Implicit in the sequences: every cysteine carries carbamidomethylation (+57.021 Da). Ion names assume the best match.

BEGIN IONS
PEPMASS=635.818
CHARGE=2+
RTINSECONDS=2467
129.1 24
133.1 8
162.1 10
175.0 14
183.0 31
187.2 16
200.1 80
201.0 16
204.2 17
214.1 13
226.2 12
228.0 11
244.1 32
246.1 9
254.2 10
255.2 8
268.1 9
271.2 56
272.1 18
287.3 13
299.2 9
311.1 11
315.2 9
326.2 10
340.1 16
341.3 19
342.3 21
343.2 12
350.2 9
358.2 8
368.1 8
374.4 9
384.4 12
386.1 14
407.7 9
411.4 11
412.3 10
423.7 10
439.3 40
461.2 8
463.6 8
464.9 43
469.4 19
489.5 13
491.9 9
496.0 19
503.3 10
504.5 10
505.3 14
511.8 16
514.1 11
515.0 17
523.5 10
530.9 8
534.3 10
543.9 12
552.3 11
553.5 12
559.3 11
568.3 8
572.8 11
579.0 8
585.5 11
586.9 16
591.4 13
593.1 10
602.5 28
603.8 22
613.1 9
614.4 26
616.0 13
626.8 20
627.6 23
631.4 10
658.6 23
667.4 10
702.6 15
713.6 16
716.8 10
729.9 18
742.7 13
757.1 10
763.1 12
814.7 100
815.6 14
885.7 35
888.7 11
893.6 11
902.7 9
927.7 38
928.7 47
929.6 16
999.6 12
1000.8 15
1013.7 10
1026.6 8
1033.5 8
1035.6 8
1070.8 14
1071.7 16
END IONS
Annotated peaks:
204.2,y2
374.4,y4
489.5,y5
602.5,y6
814.7,y8
885.7,y9
1013.7,y11
315.2,b4
386.1,b5
439.3,b6-H2O
287.3,a4
358.2,a5
815.6,y8 13C
Interpretation: AGEGAAPDLDAVGK - 0.99
Modified residues: none
Chemical formula: C53H87N15O21
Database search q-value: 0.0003
Order not fixed by the main ion series: A1-E3, P7-D8, A11-V12, G13-K14

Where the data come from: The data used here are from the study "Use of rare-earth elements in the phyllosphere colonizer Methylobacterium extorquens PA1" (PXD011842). Material from Methylorubrum extorquens PA1 was analysed. Proteolysis: trypsin. MS2 spectra: HCD, acquired on Orbitrap Fusion. Fragment m/z values are accurate only to about 0.5.